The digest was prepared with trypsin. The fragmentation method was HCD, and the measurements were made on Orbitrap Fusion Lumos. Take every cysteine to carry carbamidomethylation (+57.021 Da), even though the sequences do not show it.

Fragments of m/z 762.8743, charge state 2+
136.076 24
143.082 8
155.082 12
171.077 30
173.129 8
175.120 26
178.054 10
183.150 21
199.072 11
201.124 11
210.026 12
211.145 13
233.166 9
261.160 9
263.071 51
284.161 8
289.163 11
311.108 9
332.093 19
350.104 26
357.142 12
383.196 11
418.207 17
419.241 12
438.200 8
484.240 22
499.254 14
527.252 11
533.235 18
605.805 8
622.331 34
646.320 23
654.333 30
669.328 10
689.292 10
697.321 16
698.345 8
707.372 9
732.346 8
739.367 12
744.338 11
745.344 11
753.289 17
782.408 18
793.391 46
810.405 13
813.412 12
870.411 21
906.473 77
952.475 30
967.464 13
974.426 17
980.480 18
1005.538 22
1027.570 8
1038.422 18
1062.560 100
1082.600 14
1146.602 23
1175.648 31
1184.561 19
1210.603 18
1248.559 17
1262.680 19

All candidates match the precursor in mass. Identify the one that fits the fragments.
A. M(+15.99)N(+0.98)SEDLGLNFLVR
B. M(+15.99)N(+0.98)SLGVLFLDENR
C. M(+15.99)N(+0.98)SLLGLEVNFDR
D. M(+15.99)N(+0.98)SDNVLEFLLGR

B
Matched b and y ions by option: 5 for A, 13 for B, 6 for C and 5 for D.

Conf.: 0.99
Ions assigned: {"y9": 1062.560, "y7": 906.473, "b2": 263.071, "y6": 793.391, "y10": 1175.648, "b3": 350.104, "y1": 175.120, "y5": 646.320, "y8": 1005.538, "y11": 1262.680, "b3-H2O": 332.093, "y4": 533.235, "y3": 418.207, "y2": 289.163, "internal SL": 201.124, "b2-CH4SO": 199.072, "internal LF-CO": 233.166, "internal LF": 261.160, "internal SL-CO": 173.129}